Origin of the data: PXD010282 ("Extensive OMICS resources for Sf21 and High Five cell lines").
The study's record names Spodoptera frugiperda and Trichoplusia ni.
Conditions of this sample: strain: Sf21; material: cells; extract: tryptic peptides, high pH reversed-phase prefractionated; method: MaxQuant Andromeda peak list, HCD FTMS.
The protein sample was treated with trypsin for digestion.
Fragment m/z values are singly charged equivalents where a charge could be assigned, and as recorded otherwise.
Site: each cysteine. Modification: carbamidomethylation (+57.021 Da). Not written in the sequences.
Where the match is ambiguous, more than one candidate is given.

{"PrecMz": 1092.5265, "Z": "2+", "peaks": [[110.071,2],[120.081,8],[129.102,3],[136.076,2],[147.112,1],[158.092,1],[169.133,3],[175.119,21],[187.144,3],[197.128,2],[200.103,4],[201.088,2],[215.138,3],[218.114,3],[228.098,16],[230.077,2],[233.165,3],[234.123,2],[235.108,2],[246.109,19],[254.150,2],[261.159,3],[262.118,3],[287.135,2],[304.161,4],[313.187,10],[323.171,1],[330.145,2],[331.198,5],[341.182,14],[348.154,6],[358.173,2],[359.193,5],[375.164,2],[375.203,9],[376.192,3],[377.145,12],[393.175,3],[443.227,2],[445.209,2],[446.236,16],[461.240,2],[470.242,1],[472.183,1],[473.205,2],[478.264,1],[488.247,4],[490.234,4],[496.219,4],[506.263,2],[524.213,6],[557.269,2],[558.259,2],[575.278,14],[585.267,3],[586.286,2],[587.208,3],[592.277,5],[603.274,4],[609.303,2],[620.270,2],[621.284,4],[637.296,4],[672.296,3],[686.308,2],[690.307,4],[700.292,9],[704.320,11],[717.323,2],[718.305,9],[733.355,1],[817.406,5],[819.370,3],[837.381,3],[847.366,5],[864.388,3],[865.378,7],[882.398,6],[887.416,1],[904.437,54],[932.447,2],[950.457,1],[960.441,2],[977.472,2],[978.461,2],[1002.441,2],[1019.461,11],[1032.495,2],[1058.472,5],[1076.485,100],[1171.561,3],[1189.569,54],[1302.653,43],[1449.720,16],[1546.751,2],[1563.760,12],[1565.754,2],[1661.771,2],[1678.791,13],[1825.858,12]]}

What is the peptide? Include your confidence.
SGTIFDNFLIGDSIEEAAER (secure, 99%)

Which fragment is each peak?
immonium F at 120.081, y1-NH3 at 158.092, y1 at 175.119, internal TI-CO at 187.144, internal TI-H2O at 197.128, internal EA at 201.088, internal TI at 215.138, a3 at 218.114, b3-H2O at 228.098, internal DN at 230.077, internal IF-CO at 233.165, internal NF-CO at 234.123, b3 at 246.109, internal IF at 261.159, internal NF at 262.118, y2-NH3 at 287.135, y2 at 304.161, a4 at 331.198, b4-H2O at 341.182, y3-NH3 at 358.173, b4 at 359.193, internal NFL at 375.203, internal FDN at 377.145, y4 at 446.236, a5 at 478.264, b5-H2O at 488.247, b5 at 506.263, internal FDNF at 524.213, y5-H2O at 557.269, y5 at 575.278, y11-H2O(2+) at 586.286, b6-H2O at 603.274, b6 at 621.284, y6-H2O at 686.308, y6 at 704.320, b7-H2O at 717.323, b7-NH3 at 718.305, y7 at 817.406, b8-H2O at 864.388, b8-NH3 at 865.378, b8 at 882.398, y8-NH3 at 887.416, y8 at 904.437, b9-H2O at 977.472, b9-NH3 at 978.461, y9-NH3 at 1002.441, y9 at 1019.461, y10-H2O at 1058.472, y10 at 1076.485, y11-H2O at 1171.561, y11 at 1189.569, y12 at 1302.653, y13 at 1449.720, y14-NH3 at 1546.751, y14 at 1563.760, y15-NH3 at 1661.771, y15 at 1678.791, y16 at 1825.858

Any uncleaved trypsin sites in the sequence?
The peptide contains none.

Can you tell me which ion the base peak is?
m/z 1076.485 is identified as y10, representing the last 10 residues (GDSIEEAAER), charge 1+.